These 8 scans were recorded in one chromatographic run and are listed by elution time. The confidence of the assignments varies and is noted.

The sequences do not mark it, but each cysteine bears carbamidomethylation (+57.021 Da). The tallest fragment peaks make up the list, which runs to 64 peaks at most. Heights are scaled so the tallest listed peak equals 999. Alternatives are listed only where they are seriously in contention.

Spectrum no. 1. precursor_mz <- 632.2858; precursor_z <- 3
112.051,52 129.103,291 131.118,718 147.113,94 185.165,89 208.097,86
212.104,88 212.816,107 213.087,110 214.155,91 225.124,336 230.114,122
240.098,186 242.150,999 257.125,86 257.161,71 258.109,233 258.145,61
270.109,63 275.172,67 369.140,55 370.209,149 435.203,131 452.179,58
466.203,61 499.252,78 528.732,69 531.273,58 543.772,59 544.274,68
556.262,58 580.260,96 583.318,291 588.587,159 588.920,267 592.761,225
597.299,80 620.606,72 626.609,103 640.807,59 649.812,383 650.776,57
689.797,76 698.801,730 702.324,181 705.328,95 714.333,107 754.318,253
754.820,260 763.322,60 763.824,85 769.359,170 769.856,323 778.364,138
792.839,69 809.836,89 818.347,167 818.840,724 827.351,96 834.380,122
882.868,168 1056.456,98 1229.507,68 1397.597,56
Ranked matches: {"LQQEPDGAGAKS[Phospho]PTCQK": "very likely", "LQQEPDGAGAKSPT[Phospho]CQK": "long shot"}
The peaks do not settle the modification site.
Formula: C74H124N23O31PS
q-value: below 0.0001
Taxon: Homo sapiens
Residues the ladder does not order: L1-Q2, P5-D6, G7-A8, G9-T14
Peak identities under the best match: y1-H2O at 129.103 | y1 at 147.113 | internal PD at 213.087 | a2 at 214.155 | b2-NH3 at 225.124 | internal QE-CO at 230.114 | internal QE-H2O at 240.098 | b2 at 242.150 | internal QQ at 257.125 | y2-H2O at 257.161 | internal QE at 258.109 | y2-NH3 at 258.145 | internal PDG at 270.109 | y2 at 275.172 | b3 at 370.209 | y3 at 435.203 | b4 at 499.252 | y9²⁺ at 528.732 | y11-H3PO4²⁺ at 543.772 | y11-H3PO4²⁺ 13C at 544.274 | y11²⁺ at 592.761 | prec-NH3³⁺ at 626.609 | y13-H3PO4²⁺ at 649.812 | y13-H2O²⁺ at 689.797 | y13²⁺ at 698.801 | y6-H3PO4 at 702.324 | y14-H3PO4²⁺ at 714.333 | y14-H2O²⁺ at 754.318 | y14-H2O²⁺ 13C at 754.820 | y14²⁺ at 763.322 | y14²⁺ 13C at 763.824 | y15-H3PO4²⁺ at 778.364 | y15-H2O²⁺ at 818.347 | y15-NH3²⁺ at 818.840 | y15²⁺ at 827.351 | y16-NH3²⁺ at 882.868 | y9 at 1056.456

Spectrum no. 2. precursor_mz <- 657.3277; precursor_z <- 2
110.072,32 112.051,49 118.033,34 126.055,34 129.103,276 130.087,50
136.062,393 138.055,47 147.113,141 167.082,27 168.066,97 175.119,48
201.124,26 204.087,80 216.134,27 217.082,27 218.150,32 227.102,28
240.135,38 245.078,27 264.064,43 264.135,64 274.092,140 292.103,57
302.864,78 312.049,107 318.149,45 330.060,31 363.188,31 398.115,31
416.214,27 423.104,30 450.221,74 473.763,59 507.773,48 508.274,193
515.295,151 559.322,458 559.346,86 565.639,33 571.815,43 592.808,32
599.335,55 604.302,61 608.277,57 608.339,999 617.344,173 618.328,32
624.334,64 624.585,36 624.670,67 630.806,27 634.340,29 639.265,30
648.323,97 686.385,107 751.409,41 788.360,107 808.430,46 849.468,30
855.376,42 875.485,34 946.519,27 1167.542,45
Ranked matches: {"T[Phospho]RTLQALSSEK": "likely", "TRT[Phospho]LQALSSEK": "long shot"}
The peaks do not settle the modification site.
Taxon: Homo sapiens
Peak identities under the best match: y1-H2O at 129.103 | y1-NH3 at 130.087 | y1 at 147.113 | y3 at 363.188 | y4 at 450.221 | prec-H3PO4²⁺ at 608.339 | y6 at 634.340 | prec-H2O²⁺ at 648.323 | y8 at 875.485 | b10 at 1167.542

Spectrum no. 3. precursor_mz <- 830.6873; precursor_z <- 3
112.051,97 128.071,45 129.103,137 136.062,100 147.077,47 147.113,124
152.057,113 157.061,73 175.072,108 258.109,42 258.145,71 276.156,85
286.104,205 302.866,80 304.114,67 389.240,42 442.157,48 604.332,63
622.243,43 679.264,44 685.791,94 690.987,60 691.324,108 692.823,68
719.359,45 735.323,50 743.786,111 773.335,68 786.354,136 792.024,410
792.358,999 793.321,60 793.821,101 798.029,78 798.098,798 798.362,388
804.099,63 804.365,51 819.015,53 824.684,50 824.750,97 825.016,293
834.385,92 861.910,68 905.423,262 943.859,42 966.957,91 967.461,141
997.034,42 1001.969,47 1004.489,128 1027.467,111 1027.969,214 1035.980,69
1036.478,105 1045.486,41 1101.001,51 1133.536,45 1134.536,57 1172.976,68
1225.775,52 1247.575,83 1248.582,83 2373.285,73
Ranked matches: {"SSESS[Phospho]PNHSLHNEVADDSQLEK": "likely", "SSES[Phospho]SPNHSLHNEVADDSQLEK": "long shot"}
The peaks do not settle the modification site.
Taxon: Homo sapiens
Peak identities under the best match: y1-H2O at 129.103 | a2 at 147.077 | y1 at 147.113 | b2-H2O at 157.061 | b2 at 175.072 | y2-H2O at 258.145 | y2 at 276.156 | b3-H2O at 286.104 | b3 at 304.114 | y3 at 389.240 | y5 at 604.332 | b11²⁺ at 622.243 | b12²⁺ at 679.264 | y12²⁺ at 692.823 | y6 at 719.359 | b13²⁺ at 743.786 | b14²⁺ at 793.321 | b14²⁺ 13C at 793.821 | prec-H3PO4³⁺ at 798.029 | prec-H2O³⁺ at 824.684 | prec-NH3³⁺ at 825.016 | y7 at 834.385 | y8 at 905.423 | b17²⁺ at 943.859 | y17²⁺ at 966.957 | y17²⁺ 13C at 967.461 | y9 at 1004.489 | y10 at 1133.536 | y10 13C at 1134.536 | y11 at 1247.575 | y11 13C at 1248.582

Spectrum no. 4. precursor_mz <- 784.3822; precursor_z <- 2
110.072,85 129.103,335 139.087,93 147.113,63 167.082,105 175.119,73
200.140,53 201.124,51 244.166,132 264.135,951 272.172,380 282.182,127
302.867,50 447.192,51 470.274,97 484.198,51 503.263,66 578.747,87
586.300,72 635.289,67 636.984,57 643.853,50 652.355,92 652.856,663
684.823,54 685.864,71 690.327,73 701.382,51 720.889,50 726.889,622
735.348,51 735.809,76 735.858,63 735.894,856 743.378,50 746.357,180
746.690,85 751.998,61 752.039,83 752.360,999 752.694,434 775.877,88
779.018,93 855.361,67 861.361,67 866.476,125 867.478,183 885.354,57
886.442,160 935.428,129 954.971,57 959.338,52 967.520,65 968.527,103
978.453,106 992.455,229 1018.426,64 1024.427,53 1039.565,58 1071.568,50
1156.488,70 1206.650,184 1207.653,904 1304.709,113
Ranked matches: {"VTVLHYS[Phospho]GNVSSPK": "toss-up", "VTVLHYSGNVSS[Phospho]PK": "long shot", "VTVLHYSGNVS[Phospho]SPK": "long shot"}
The peaks do not settle the modification site.
Taxon: Homo sapiens
Peak identities under the best match: imm. H at 110.072 | y1-H2O at 129.103 | y1 at 147.113 | b2 at 201.124 | y2 at 244.166 | b3-H2O at 282.182 | y13-H3PO4²⁺ at 685.864 | y8 at 855.361 | y9 at 1018.426

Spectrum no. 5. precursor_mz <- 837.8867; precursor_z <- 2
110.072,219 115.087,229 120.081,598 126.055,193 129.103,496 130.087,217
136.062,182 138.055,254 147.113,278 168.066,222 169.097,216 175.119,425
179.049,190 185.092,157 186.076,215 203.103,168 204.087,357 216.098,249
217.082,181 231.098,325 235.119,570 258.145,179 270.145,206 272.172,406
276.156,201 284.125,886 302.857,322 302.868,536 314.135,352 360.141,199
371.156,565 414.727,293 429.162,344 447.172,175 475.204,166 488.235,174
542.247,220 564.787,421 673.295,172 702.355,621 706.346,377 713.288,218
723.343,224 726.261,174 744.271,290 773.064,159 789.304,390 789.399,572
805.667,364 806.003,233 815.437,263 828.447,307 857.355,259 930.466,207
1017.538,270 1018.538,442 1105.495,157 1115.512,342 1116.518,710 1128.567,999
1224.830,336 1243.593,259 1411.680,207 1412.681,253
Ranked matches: {"TEESLPILHS[Phospho]PDEK": "near certain"}
Formula: C69H112N17O29P
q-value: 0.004
Taxon: Homo sapiens
Residues the ladder does not order: T1-E2, P6-S10, P11-D12
Peak identities: imm. H at 110.072 | y1-H2O at 129.103 | y1-NH3 at 130.087 | y1 at 147.113 | a2 at 203.103 | b2 at 231.098 | y2-H2O at 258.145 | y2 at 276.156 | b3 at 360.141 | b4-H2O at 429.162 | b4 at 447.172 | y4 at 488.235 | b5-H2O at 542.247 | y9-H3PO4 at 1017.538 | y9 at 1115.512

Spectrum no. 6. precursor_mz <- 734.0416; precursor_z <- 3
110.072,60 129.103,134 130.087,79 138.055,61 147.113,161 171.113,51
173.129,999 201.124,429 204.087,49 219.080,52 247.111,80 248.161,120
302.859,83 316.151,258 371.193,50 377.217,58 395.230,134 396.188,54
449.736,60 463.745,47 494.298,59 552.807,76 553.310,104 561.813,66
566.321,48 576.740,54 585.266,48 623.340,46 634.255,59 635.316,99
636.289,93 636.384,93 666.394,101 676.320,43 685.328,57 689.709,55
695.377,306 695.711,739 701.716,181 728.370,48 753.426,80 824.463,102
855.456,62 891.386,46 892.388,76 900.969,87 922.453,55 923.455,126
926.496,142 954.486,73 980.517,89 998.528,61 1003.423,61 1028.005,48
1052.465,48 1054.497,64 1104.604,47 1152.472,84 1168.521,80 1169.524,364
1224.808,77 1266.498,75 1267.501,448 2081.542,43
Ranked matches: {"RLPEGISASS[Phospho]PVAEEHSLIK": "likely", "RLPEGISAS[Phospho]SPVAEEHSLIK": "long shot"}
The peaks do not settle the modification site.
Taxon: Homo sapiens
Peak identities under the best match: imm. H at 110.072 | y1-H2O at 129.103 | y1-NH3 at 130.087 | y1 at 147.113 | b7²⁺ at 377.217 | y10-H2O²⁺ at 552.807 | b5 at 553.310 | y10²⁺ at 561.813 | b6 at 666.394 | prec-NH3³⁺ at 728.370 | b7 at 753.426 | b8 at 824.463 | y7 at 855.456 | y8 at 926.496 | b10-H3PO4 at 980.517 | y10-H2O at 1104.604

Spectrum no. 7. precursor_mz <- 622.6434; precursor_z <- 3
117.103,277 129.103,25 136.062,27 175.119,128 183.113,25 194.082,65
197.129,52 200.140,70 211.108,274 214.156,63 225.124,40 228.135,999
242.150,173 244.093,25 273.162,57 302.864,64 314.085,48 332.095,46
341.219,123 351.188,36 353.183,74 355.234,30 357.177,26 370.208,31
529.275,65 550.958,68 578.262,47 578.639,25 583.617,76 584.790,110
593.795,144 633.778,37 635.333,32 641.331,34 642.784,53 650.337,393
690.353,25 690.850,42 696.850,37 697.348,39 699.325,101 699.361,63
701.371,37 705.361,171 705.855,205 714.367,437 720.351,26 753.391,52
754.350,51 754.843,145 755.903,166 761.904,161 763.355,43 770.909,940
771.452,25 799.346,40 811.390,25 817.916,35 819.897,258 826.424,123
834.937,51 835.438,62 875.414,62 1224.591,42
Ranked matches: {"VQIQLENLESS[Phospho]VRDR": "toss-up", "VQIQLENLES[Phospho]SVRDR": "toss-up"}
The peaks do not settle the modification site.
Taxon: Homo sapiens
Peak identities under the best match: y1 at 175.119 | a2 at 200.140 | b2-NH3 at 211.108 | internal QI-CO at 214.156 | b2 at 228.135 | internal QI at 242.150 | internal EN at 244.093 | y4²⁺ at 273.162 | b3 at 341.219 | y6-H3PO4²⁺ at 351.188 | internal IQL at 355.234 | internal LEN at 357.177 | internal QIQ at 370.208 | y9-H3PO4²⁺ at 529.275 | y9²⁺ at 578.262 | y10-H3PO4²⁺ at 593.795 | y10-H2O²⁺ at 633.778 | y10²⁺ at 642.784 | y11-H3PO4²⁺ at 650.337 | y11²⁺ at 699.325 | y6-H3PO4 at 701.371 | y12-H3PO4²⁺ at 714.367 | y12-H2O²⁺ at 754.350 | y12-NH3²⁺ at 754.843 | y12²⁺ at 763.355 | y13-H3PO4²⁺ at 770.909 | y6 at 799.346 | y13-NH3²⁺ at 811.390 | y13²⁺ at 819.897 | y14-H3PO4²⁺ at 834.937 | y14-H3PO4²⁺ 13C at 835.438 | y14-NH3²⁺ at 875.414

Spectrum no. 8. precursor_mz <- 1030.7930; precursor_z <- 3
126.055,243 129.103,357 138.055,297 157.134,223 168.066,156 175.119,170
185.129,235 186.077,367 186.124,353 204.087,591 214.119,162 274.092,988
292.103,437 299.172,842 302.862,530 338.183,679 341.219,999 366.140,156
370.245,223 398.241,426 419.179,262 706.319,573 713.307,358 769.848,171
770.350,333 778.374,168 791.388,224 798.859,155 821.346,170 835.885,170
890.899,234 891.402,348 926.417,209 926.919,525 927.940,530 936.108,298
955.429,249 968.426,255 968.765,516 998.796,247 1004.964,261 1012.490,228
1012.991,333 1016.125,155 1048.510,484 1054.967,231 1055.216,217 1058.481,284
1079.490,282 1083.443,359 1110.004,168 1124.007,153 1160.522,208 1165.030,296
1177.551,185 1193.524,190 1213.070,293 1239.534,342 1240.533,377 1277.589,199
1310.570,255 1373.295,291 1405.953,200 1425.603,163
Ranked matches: {"GSHHPDYTALSSGDLGGQAGVDFDPST[Phospho]PPK": "likely", "GSHHPDYTALSSGDLGGQAGVDFDPS[Phospho]TPPK": "long shot"}
The peaks do not settle the modification site.
Taxon: Homo sapiens
Peak identities under the best match: y1-H2O at 129.103 | y3 at 341.219 | b4 at 419.179 | y6 at 706.319 | b14²⁺ at 713.307 | b15²⁺ at 769.848 | y7 at 821.346 | b18²⁺ at 890.899 | b18²⁺ 13C at 891.402 | b19²⁺ at 926.417 | b10 at 1079.490 | y9 at 1083.443 | y11 at 1239.534 | y11 13C at 1240.533 | b13 at 1310.570 | b14 at 1425.603

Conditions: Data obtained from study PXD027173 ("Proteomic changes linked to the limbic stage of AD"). The sample material stems from Homo sapiens. The sample: material: brain tissue, entorhinal cortex; clinical group: Alzheimer's disease (Braak stage III-IV); extract: Fe(III)-IMAC phosphopeptide enrichment. The digestion used trypsin. Acquired on Q Exactive HF with HCD.